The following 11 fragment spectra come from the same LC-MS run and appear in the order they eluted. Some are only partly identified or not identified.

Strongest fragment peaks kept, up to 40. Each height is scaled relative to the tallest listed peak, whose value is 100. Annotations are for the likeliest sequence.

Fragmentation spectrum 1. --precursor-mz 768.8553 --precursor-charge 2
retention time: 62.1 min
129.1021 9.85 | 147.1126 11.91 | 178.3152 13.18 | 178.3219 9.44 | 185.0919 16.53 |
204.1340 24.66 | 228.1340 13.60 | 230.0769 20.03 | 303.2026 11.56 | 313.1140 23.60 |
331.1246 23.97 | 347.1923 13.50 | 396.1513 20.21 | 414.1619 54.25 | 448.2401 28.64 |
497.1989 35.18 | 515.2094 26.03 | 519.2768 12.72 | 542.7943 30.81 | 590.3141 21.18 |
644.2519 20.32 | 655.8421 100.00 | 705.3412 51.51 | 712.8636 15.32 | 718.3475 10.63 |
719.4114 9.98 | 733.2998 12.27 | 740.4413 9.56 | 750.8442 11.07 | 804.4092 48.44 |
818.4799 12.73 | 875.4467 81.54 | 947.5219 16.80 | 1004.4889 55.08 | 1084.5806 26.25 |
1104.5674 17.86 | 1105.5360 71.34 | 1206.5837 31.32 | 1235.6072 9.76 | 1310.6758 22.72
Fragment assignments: 147.1126 y1 | 347.1923 y3 | 448.2401 y4 | 519.2768 y5 | 590.3141 y6 | 705.3412 y7 | 804.4092 y8 | 875.4467 y9 | 1004.4889 y10 | 1105.5360 y11 | 1206.5837 y12 | 230.0769 b2 | 331.1246 b3 | 733.2998 b7 | 129.1021 y1-18 | 313.1140 b3-18 | 414.1619 b4-18 | 515.2094 b5-18 | 644.2519 b6-18
Peptide matches:
  (carb)-GETTTEAVDAATAEK, highly likely
Precursor error: +0.6 ppm | Backbone bonds with an ion: 12 of 14 | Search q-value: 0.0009 | Order not fixed by the main ion series: G1-E2, A13-E14

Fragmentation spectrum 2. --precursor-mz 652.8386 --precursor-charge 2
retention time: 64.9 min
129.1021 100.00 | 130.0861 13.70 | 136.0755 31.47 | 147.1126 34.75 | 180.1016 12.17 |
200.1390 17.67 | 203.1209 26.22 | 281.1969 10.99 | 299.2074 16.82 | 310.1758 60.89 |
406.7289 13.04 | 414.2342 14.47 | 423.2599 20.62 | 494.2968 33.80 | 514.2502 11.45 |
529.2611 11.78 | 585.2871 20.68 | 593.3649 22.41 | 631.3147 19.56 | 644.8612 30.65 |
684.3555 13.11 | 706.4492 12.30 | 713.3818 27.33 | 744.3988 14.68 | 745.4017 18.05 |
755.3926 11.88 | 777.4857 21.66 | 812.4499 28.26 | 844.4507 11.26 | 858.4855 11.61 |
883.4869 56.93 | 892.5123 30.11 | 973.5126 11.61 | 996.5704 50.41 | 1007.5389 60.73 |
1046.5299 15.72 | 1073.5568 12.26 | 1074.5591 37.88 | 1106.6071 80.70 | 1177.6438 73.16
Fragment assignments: 631.3147 y5 | 744.3988 y6 | 1073.5568 y9 | 203.1209 a2 | 745.4017 y6 isotope | 1074.5591 y9 isotope
Peptide matches:
  MVTDLIEAQQR picked at isotope +1, more likely than not
  KENQLAQDMVK picked at isotope +1, less likely
Another sequence also explains some of the peaks.

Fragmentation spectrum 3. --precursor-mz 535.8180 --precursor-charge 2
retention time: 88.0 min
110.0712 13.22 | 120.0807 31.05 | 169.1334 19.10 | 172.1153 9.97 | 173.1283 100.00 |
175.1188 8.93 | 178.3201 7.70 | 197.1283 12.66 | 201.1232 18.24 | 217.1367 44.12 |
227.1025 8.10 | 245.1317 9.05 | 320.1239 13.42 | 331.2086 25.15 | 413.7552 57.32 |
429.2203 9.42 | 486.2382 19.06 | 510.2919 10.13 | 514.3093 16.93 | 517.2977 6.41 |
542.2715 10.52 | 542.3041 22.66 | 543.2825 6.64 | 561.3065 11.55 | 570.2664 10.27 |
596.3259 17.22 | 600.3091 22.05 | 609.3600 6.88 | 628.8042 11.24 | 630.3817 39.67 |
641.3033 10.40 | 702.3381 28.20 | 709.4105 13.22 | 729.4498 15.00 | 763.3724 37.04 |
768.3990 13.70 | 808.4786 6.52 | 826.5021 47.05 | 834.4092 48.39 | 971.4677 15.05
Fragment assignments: 517.2977 y5 | 630.3817 y6 | 729.4498 y7 | 826.5021 y8 | 413.7552 y8^2+ | 245.1317 b2 | 201.1232 y2-17 | 217.1367 a2 | 510.2919 int PVLEA | 609.3600 int PVLEAV
Peptide matches:
  MLPVLEAVAK, highly likely
Precursor error: +0.8 ppm | Backbone bonds with an ion: 4 of 9 | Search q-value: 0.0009 | Order not fixed by the main ion series: M1-L2, E6-K10

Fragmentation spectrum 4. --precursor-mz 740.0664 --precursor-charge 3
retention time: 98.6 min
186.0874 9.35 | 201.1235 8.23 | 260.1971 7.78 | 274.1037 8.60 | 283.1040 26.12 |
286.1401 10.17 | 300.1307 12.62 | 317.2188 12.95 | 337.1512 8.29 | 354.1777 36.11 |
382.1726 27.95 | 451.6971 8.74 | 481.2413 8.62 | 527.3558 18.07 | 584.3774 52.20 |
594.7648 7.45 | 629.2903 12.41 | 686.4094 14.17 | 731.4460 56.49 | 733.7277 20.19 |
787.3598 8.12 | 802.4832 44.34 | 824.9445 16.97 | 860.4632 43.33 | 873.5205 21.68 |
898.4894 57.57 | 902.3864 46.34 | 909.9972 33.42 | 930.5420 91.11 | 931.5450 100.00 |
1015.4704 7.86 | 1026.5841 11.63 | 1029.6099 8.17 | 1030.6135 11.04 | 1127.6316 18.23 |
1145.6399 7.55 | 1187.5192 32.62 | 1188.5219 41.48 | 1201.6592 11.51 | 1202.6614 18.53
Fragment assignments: 260.1971 y2 | 686.4094 y6 | 898.4894 y8 | 1026.5841 y9 | 1127.6316 y10 | 824.9445 y15^2+ | 860.4632 y16^2+ | 909.9972 y17^2+ | 186.0874 b2 | 300.1307 b3 | 283.1040 b3-17 | 382.1726 b4-17 | 481.2413 b5-17 | 733.7277 parent-18^3+
Peptide matches:
  QGNVVASFSSLTKPDSPELIK picked at isotope +1, almost certain
Backbone bonds with an ion: 10 of 20 | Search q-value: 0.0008 | Order not fixed by the main ion series: Q1-G2, S7-L11, P14-D15, S16-L19, I20-K21

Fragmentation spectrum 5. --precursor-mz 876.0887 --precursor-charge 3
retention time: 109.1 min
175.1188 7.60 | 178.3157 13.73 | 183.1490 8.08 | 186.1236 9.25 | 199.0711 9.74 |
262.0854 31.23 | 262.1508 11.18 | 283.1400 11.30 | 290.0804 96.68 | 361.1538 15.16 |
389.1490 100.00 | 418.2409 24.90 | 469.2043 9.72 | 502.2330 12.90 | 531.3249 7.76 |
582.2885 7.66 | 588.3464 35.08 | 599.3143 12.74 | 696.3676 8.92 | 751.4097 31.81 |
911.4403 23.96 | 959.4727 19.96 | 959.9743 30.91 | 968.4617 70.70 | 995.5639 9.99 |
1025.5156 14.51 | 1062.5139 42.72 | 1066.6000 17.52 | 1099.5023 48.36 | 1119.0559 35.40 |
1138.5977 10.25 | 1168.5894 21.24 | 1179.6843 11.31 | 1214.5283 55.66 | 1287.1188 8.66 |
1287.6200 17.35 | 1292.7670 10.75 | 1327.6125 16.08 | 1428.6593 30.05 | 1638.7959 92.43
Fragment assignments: 175.1188 y1 | 262.1508 y2 | 418.2409 y4 | 531.3249 y5 | 588.3464 y6 | 751.4097 y7 | 911.4403 y8 | 968.4617 y9 | 1099.5023 y10 | 1214.5283 y11 | 1327.6125 y12 | 1428.6593 y13 | 1638.7959 y15 | 1062.5139 y20^2+ | 1119.0559 y21^2+ | 1168.5894 y22^2+ | 290.0804 b2 | 389.1490 b3 | 502.2330 b4 | 262.0854 a2 | 361.1538 a3 | 186.1236 int GK
Peptide matches:
  C(cam)EVLGENGKPITLDMGC(cam)YGIGVSR picked at isotope +1, almost certain
Backbone bonds with an ion: 16 of 23 | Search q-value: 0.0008 | Order not fixed by the main ion series: C1-E2, G5-K9, P10-I11, G21-V22

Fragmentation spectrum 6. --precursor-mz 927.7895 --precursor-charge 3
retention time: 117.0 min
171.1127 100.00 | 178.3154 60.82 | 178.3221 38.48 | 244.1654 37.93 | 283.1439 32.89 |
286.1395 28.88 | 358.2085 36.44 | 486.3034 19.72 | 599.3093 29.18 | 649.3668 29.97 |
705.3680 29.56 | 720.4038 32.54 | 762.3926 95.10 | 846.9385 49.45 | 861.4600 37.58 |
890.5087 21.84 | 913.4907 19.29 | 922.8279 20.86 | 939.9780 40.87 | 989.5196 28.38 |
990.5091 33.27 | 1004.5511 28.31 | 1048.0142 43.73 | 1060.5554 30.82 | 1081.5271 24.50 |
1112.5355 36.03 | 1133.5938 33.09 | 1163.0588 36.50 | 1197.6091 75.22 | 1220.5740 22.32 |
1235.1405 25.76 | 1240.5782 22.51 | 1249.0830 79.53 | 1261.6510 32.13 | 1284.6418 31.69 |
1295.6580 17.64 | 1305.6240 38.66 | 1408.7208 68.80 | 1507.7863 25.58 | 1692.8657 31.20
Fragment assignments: 244.1654 y2 | 358.2085 y3 | 486.3034 y4 | 649.3668 y5 | 720.4038 y6 | 890.5087 y8 | 1004.5511 y9 | 1133.5938 y10 | 1261.6510 y11 | 1408.7208 y12 | 1507.7863 y13 | 1692.8657 y15 | 846.9385 y15^2+ | 939.9780 y16^2+ | 990.5091 y17^2+ | 1048.0142 y18^2+ | 1112.5355 y19^2+ | 1163.0588 y20^2+ | 1220.5740 y21^2+ | 1249.0830 y22^2+ | 1305.6240 y23^2+ | 171.1127 b2 | 1240.5782 y22-17^2+ | 286.1395 int LGD
Peptide matches:
  AVLGDTEDTWGQVFQENGLAYKNPK picked at isotope +1, almost certain
Backbone bonds with an ion: 20 of 24 | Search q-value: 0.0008 | Order not fixed by the main ion series: A1-V2, G11-Q12, G18-L19, P24-K25

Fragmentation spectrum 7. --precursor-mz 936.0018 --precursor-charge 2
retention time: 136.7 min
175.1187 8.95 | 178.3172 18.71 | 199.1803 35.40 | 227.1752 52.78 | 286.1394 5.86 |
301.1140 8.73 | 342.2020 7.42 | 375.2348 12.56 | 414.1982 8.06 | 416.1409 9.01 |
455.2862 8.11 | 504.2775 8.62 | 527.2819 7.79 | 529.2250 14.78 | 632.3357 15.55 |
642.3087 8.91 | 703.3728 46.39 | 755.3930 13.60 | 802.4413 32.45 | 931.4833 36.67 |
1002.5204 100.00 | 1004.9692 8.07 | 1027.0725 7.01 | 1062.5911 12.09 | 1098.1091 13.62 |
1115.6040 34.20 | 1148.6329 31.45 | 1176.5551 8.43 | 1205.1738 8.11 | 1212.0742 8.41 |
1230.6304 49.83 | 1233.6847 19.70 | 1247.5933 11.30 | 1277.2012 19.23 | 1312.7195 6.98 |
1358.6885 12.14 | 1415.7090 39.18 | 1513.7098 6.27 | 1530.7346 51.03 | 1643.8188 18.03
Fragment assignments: 175.1187 y1 | 375.2348 y3 | 504.2775 y4 | 632.3357 y5 | 703.3728 y6 | 802.4413 y7 | 931.4833 y8 | 1002.5204 y9 | 1115.6040 y10 | 1230.6304 y11 | 1358.6885 y12 | 1415.7090 y13 | 1530.7346 y14 | 1643.8188 y15 | 227.1752 b2 | 455.2862 b4 | 755.3930 b7 | 1513.7098 y14-17 | 199.1803 a2 | 286.1394 int IDG | 301.1140 int DGQ | 342.2020 int LID | 414.1982 int IDGQ | 416.1409 int DGQD
Peptide matches:
  ILIDGQDIAEVAQESLR picked at isotope +1, almost certain
Backbone bonds with an ion: 14 of 16 | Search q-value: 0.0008 | Order not fixed by the main ion series: S15-L16

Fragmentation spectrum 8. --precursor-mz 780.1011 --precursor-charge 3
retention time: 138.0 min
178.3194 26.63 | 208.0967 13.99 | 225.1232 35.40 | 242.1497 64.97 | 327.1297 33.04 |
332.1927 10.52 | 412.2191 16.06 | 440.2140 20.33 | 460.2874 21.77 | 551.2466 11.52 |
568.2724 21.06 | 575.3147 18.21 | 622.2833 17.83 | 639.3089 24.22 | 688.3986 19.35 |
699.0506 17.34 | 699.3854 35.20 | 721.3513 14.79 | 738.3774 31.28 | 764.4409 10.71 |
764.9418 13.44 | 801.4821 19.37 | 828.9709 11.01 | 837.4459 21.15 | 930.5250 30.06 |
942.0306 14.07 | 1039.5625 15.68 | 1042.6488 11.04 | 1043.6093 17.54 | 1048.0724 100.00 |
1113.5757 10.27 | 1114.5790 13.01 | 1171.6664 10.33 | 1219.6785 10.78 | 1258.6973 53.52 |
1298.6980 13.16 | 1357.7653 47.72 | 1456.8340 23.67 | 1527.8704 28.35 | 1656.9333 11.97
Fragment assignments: 332.1927 y3 | 460.2874 y4 | 575.3147 y5 | 688.3986 y6 | 801.4821 y7 | 930.5250 y8 | 1043.6093 y9 | 1171.6664 y10 | 1258.6973 y11 | 1357.7653 y12 | 1456.8340 y13 | 1527.8704 y14 | 764.4409 y14^2+ | 942.0306 y17^2+ | 1048.0724 y19^2+ | 699.0506 y19^3+ | 242.1497 b2 | 568.2724 b5 | 1039.5625 y19-17^2+ | 225.1232 b2-17 | 551.2466 b5-17 | 327.1297 int PDN | 440.2140 int PDNL | 639.3089 int PDNLQA | 699.3854 y19^3+ isotope | 764.9418 y14^2+ isotope
Peptide matches:
  LQPDNLQAVVSQIELLDKQGK picked at isotope +2, almost certain
Backbone bonds with an ion: 15 of 20 | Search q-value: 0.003 | Order not fixed by the main ion series: L1-Q2, P3-D4, L6-Q7, Q19-K21

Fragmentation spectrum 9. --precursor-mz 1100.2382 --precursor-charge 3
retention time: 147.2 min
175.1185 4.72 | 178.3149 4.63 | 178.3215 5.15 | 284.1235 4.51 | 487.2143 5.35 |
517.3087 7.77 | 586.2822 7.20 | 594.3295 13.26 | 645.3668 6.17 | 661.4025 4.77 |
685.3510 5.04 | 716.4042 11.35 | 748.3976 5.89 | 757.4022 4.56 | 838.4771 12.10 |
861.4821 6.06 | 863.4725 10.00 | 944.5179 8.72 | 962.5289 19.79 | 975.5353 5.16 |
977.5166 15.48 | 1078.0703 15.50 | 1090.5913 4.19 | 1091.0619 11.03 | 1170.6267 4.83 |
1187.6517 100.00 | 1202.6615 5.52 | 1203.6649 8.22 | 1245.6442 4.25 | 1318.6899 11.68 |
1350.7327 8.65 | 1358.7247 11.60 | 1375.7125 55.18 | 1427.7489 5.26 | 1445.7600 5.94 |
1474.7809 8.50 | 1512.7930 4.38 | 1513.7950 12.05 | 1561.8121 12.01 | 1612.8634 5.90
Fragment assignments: 175.1185 y1 | 517.3087 y4 | 645.3668 y5 | 716.4042 y6 | 863.4725 y7 | 977.5166 y8 | 1090.5913 y9 | 1187.6517 y10 | 594.3295 y10^2+ | 1318.6899 y11 | 1375.7125 y12 | 1474.7809 y13 | 1561.8121 y14 | 661.4025 b6 | 861.4821 b8 | 962.5289 b9 | 1245.6442 b12 | 1358.7247 b13 | 1445.7600 b14 | 944.5179 b9-18 | 1427.7489 b14-18 | 284.1235 int PEG
Peptide matches:
  TLPLHVEATPEGLSYQSVGMPLNFAQTLQR picked at isotope +1, almost certain
Backbone bonds with an ion: 18 of 29 | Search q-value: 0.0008 | Order not fixed by the main ion series: T1-V6, E7-A8, P10-G12, Y15-Q16, T27-Q29

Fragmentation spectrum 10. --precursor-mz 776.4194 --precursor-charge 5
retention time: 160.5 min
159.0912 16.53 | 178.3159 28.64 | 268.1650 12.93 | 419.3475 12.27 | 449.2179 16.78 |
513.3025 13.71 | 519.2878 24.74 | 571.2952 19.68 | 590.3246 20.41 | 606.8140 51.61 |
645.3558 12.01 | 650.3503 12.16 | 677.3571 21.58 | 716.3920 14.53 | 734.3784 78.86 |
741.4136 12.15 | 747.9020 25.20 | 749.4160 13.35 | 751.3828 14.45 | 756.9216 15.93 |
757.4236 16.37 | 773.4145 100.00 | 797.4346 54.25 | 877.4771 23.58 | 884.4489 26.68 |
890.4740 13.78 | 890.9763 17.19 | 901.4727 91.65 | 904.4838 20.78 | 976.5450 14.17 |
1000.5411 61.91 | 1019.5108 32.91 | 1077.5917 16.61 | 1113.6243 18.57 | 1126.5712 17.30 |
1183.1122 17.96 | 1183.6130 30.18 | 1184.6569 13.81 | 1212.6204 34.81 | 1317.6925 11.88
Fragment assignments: 519.2878 y5 | 590.3246 y6 | 677.3571 y7 | 734.3784 y8 | 904.4838 y10 | 1019.5108 y11 | 756.9216 y16^2+ | 1212.6204 y35^3+ | 747.9020 b13^2+ | 797.4346 b14^2+ | 890.4740 b15^2+ | 1126.5712 b20^2+ | 751.3828 b20^3+ | 1183.1122 b21^2+ | 1183.6130 y24-17^2+ | 268.1650 int PLG | 159.0912 immonium W | 757.4236 y16^2+ isotope | 890.9763 b15^2+ isotope
Peptide matches:
  LKDKEHPELFSGLVWSGEQALPLGLIDGLGSASSVAR picked at isotope +1, highly likely
Backbone bonds with an ion: 12 of 36 | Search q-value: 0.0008 | Order not fixed by the main ion series: L1-K2, D3-L13, S16-A20, P22-I26, G28-L29, S33-R37

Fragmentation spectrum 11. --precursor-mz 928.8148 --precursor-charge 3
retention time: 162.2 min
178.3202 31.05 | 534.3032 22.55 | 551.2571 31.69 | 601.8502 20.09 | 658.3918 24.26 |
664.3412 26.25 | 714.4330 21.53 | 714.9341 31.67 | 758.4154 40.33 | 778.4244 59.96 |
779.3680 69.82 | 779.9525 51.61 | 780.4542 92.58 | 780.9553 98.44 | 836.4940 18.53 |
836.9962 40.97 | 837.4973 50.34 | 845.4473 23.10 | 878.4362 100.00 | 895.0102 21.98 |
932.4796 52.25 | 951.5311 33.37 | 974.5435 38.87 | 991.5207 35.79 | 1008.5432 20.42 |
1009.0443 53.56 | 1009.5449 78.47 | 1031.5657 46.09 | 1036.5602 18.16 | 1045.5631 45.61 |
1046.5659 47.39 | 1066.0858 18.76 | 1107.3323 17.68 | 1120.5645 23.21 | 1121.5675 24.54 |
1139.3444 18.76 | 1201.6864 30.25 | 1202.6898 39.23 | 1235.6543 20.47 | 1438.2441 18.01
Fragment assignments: 534.3032 y4 | 778.4244 y6 | 974.5435 y8 | 1031.5657 y9 | 1235.6543 y11 | 1120.5645 b12 | 664.3412 y5-17 | 1121.5675 b12 isotope
Peptide matches:
  AAPLAPNALGEDDLAQGFGPVPFPVYR picked at isotope +2, about even

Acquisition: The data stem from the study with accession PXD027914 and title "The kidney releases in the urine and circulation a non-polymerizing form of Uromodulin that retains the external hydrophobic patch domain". The sample: organism: Homo sapiens; method: Orbitrap Fusion Lumos, trypsin digest, EThcD. The proteins underwent trypsin digestion. The peptide ions were fragmented by HCD.